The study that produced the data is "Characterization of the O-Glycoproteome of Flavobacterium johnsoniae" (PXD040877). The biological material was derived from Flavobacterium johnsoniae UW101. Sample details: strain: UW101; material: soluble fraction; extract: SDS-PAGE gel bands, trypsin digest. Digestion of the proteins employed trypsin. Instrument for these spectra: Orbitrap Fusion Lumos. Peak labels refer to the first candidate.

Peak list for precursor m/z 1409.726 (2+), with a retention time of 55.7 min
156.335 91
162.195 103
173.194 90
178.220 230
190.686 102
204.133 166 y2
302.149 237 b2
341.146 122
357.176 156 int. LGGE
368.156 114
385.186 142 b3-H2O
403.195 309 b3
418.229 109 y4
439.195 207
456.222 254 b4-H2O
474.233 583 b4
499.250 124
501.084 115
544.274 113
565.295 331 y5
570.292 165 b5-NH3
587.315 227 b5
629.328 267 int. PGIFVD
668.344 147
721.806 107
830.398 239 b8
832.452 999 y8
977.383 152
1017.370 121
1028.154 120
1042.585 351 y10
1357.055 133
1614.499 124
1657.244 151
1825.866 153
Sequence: [Delta:H(2)C(2)]-QFTALGGELAAQYSALEPLPGIFVDGK
Estimated confidence: tentative, 40%
Competing matches: something unlisted, tentative, 60%
Precursor neutral mass: 2817.437 Da